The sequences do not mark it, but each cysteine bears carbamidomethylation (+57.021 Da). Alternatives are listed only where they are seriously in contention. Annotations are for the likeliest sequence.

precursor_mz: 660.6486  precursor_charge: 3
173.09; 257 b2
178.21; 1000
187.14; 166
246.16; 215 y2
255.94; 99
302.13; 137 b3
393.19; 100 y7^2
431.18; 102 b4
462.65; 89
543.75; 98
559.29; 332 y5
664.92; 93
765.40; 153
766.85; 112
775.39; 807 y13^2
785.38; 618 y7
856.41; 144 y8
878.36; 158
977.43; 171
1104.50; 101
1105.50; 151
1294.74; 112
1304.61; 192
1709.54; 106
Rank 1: TAEEPPQEK[+114.0429]APEPTDAR
Estimated confidence: high, 90%
Elemental formula: C82H130N24O33; Calculated monoisotopic mass: 1978.9232 Da; Precursor error: +0.4 ppm; Share of listed intensity explained: 49%; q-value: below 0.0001; Species: Homo sapiens; Order taken from the database: T1-A2, P5-K9, P11-E12, P13-D15, A16-R17

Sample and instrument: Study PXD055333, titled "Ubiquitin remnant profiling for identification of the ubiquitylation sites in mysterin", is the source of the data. Sample from Homo sapiens. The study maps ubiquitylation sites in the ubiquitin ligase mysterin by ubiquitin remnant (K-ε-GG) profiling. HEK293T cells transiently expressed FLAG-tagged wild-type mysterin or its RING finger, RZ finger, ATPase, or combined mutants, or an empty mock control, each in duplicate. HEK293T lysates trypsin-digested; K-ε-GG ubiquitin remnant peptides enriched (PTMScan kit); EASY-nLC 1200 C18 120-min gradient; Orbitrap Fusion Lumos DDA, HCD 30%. Recorded for this sample: strain: HEK293T; material: cells; genotype: mysterin wild type overexpression; extract: K-ε-GG ubiquitin remnant peptide enrichment. Proteolysis was carried out with trypsin. Fragmentation was carried out by HCD, with Orbitrap Fusion Lumos as the instrument.